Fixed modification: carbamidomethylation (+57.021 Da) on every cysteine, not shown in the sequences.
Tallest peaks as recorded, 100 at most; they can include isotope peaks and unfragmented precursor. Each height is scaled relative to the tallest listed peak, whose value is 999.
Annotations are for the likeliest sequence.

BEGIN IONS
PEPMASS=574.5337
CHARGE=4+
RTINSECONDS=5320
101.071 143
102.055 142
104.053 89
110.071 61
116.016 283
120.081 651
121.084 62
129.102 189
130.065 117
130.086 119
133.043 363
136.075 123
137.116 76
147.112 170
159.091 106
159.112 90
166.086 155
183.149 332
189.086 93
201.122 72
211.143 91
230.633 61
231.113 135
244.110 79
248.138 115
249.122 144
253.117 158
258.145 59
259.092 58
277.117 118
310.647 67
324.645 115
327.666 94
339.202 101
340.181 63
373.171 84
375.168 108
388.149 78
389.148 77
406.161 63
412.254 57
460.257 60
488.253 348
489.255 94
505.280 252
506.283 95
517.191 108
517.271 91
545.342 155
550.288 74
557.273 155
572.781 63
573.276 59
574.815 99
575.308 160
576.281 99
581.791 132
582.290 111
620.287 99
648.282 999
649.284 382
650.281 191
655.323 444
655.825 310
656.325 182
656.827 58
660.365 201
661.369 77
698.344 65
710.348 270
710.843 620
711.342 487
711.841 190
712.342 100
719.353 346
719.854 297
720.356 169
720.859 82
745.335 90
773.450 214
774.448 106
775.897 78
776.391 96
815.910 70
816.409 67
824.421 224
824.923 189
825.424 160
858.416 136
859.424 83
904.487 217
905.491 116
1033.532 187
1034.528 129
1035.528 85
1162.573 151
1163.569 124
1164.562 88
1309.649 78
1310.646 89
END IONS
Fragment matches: Imm-Q = 101.071; Imm-E = 102.055; Imm-M = 104.053; Imm-F = 120.081; Imm-F iso1 = 121.084; y1-18 = 129.102; y1-17 = 130.086; Imm-C(cam) = 133.043; y1 = 147.112; int. PL-28 = 183.149; int. PL = 211.143; int. FE-28 = 249.122; y2-18 = 258.145; int. EE = 259.092; int. FE = 277.117; b5^2 = 324.645; int. PLQ = 339.202; b6^2 = 373.171; b3 = 375.168; int. FEE-18 = 388.149; int. DIC = 389.148; int. FEE = 406.161; a4 = 460.257; b4 = 488.253; b4 iso1 = 489.255; y8^2 = 517.271; y4 = 545.342; y9-18^2 = 572.781; y9^2 = 581.791; y9^2 iso1 = 582.290; a5 = 620.287; b5 = 648.282; b5 iso1 = 649.284; y10^2 = 655.323; y10^2 iso1 = 655.825; y10^2 iso2 = 656.325; y10^2 iso3 = 656.827; y5 = 660.365; y5 iso1 = 661.369; y11-18^2 = 710.348; y11-17^2 = 710.843; y11-17^2 iso1 = 711.342; y11-17^2 iso2 = 711.841; y11-17^2 iso3 = 712.342; y11^2 = 719.353; y11^2 iso1 = 719.854; y11^2 iso2 = 720.356; y11^2 iso3 = 720.859; b6 = 745.335; y6 = 773.450; y6 iso1 = 774.448; y12^2 = 775.897; y13-17^2 = 815.910; y13-17^2 iso1 = 816.409; y13^2 = 824.421; y13^2 iso1 = 824.923; y13^2 iso2 = 825.424; b7 = 858.416; b7 iso1 = 859.424; y7 = 904.487; y7 iso1 = 905.491; y8 = 1033.532; y8 iso1 = 1034.528; y8 iso2 = 1035.528; y9 = 1162.573; y9 iso1 = 1163.569; y9 iso2 = 1164.562; y10 = 1309.649; y10 iso1 = 1310.646
Proposed peptides:
1. KMDICPLQFEEMIDRLEK [99%]
Formula: C99H163N25O31S3; Calculated mass: 2294.1109 Da; Error: -2.3 ppm; Intensity explained: 78%; Cleavages seen: 13 of 17; Protein match: Enhancer of polycomb homolog 1 (EPC1, Q9H2F5); Location: 131-148

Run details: Taxon: Homo sapiens. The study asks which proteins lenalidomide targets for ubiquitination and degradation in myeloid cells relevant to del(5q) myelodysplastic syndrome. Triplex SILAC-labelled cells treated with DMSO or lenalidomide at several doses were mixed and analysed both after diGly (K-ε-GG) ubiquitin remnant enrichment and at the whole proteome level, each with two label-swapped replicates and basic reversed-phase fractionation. Recorded for this sample: extract: whole proteome; method: triplex SILAC (light/medium/heavy), basic reversed-phase fractionation, Q Exactive; silac mix: light lenalidomide 1 uM, medium lenalidomide 10 uM, heavy DMSO; fraction: 11. Digested with trypsin. Which fragmentation method? HCD.